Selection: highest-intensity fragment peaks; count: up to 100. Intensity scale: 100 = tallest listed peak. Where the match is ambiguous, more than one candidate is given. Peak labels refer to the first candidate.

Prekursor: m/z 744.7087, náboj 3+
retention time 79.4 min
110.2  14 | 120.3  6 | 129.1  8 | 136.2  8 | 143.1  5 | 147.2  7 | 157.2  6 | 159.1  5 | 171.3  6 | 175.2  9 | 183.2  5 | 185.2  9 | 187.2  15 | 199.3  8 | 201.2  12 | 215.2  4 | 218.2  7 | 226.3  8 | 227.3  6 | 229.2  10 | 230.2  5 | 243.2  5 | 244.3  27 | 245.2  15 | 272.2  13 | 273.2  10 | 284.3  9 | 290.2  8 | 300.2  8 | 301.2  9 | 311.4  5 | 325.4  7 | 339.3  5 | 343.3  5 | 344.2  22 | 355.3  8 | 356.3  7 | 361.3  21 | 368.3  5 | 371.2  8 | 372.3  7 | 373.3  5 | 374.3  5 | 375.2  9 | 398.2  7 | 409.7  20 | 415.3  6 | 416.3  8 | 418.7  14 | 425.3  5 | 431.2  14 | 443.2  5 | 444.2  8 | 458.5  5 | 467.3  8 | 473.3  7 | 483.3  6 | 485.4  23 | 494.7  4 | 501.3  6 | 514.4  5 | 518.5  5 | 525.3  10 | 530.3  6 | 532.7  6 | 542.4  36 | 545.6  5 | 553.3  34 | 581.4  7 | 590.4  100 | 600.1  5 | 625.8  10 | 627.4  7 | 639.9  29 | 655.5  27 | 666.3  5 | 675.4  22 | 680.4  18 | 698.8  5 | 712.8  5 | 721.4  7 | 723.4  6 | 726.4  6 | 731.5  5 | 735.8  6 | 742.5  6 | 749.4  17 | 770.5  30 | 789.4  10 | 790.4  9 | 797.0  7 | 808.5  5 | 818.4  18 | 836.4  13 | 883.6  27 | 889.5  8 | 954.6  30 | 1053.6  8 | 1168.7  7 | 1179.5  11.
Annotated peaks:
147.2 → y1 +K
218.2 → y2 +A
485.4 → y5 +PGL
243.2 → y5^2
542.4 → y6 +G
655.5 → y7 +I
770.5 → y8 +D
883.6 → y9 +L
954.6 → y10 +A
1053.6 → y11 +V
1168.7 → y12 +D
742.5 → y15^2 +SPM
301.2 → b2 +HY
416.3 → b3 +D
553.3 → b4 +H
749.4 → b6 +PV
375.2 → b6^2
836.4 → b7 +S
418.7 → b7^2
1179.5 → b10 +PMD
590.4 → b10^2
639.9 → b11^2 +V
675.4 → b12^2 +A
789.4 → b14^2 +LD
129.1 → y1-18
201.2 → y2-17
398.2 → b3-18
818.4 → b7-18
467.3 → y5-18 or b8^2
525.3 → a4 or y6-17
136.2 → imm(Y)
Best hit: HYDHPVSPMDVALDIGPGLAK (prob. 99%)
Mass error: -0.1 ppm | Intensity explained: 50% | Bonds covered: 15 of 20 | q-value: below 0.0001

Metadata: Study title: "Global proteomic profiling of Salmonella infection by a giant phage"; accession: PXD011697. Conditions of this sample: organism: Salmonella enterica serovar Typhimurium; material: cells; medium: M9CA medium with glucose. Peptides were produced with trypsin as the protease. Instrument used: Orbitrap Fusion Lumos. Expect fragment mass errors of up to 0.5 m/z.